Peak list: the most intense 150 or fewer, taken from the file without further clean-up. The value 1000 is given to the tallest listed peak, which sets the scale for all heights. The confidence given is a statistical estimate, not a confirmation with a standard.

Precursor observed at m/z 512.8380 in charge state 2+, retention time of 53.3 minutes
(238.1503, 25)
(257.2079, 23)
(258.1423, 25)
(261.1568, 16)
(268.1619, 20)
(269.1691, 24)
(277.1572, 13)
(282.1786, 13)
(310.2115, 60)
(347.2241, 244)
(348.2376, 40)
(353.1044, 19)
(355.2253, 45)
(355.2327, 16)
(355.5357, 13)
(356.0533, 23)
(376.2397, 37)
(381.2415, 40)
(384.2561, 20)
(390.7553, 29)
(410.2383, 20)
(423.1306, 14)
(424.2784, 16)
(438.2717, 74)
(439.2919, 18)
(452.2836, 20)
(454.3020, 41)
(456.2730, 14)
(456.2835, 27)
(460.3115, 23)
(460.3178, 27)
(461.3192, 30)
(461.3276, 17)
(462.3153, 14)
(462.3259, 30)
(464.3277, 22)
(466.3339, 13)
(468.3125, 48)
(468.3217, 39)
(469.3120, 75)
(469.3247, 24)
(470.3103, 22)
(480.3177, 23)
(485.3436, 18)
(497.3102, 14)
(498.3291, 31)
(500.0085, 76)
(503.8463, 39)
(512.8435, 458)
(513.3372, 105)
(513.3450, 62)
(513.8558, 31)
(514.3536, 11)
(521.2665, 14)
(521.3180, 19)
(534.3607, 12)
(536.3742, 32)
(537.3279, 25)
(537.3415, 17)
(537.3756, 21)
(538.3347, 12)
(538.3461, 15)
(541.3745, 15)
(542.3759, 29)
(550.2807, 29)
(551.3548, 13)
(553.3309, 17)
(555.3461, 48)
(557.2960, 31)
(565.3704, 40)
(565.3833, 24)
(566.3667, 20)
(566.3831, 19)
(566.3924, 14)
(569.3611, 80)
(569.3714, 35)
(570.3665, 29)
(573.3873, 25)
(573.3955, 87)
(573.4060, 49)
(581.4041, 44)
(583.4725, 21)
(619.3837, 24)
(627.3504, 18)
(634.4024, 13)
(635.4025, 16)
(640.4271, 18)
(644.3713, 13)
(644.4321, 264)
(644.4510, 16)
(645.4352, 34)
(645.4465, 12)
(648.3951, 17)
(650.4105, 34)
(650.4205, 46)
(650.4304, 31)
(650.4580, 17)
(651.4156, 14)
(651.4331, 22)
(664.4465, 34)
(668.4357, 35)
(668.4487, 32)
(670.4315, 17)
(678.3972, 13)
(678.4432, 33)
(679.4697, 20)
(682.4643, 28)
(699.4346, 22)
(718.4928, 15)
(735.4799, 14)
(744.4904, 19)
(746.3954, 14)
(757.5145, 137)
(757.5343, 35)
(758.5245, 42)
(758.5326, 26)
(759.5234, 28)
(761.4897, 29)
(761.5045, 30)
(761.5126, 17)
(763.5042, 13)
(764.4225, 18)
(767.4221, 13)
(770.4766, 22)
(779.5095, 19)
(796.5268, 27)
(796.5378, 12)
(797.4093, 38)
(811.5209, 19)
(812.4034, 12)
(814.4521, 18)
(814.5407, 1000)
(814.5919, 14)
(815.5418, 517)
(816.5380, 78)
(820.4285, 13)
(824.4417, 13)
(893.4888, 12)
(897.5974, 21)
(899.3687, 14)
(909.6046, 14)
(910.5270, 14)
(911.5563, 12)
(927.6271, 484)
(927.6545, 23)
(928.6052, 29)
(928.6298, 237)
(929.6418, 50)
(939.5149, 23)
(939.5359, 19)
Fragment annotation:
| m/z | ion |
|---|---|
| 347.22 | y3 |
| 460.31 | y4 |
| 573.40 | y5 |
| 644.43 | y6 |
| 757.51 | y7 |
| 814.54 | y8 |
| 927.63 | y9 |
| 268.16 | b3 |
| 381.24 | b4 |
| 452.28 | b5 |
| 565.37 | b6 |
| 678.44 | b7 |
| 779.51 | b8 |
| 796.53 | y8-H2O |
| 909.60 | y9-H2O |
| 761.49 | b8-H2O |
| 537.38 | a6 |
| 650.46 | a7 |
| 503.85 | prec-H2O++ |
| 512.84 | prec++ |
| 355.23 | internal LGLA |
| 513.35 | prec++ isotope |
| 645.44 | y6 isotope |
| 758.52 | y7 isotope |
| 759.52 | y7 2nd isotope |
| 815.54 | y8 isotope |
| 816.54 | y8 2nd isotope |
| 928.63 | y9 isotope |
Peptide matches:
1. PLGLALITVK, confident
Modifications: none; Monoisotopic mass: 1023.6692 Da; Precursor mass error: -7.6 ppm; Share of listed intensity explained: 57%; Bond coverage: 8 of 9; From protein: GTP-binding protein (NEF87_000831, A0ABY6HM06); Location: 2-11; Species: Candidatus Lokiarchaeum

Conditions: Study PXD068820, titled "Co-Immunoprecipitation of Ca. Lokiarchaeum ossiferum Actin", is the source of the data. The biological source of the sample is Candidatus Lokiarchaeum ossiferum. The sample: material: formaldehyde-crosslinked cell lysate; treatment: IgG beads (control); extract: immunoprecipitation, on-bead digest. Peptides were produced with trypsin as the protease. These spectra were measured on timsTOF HT.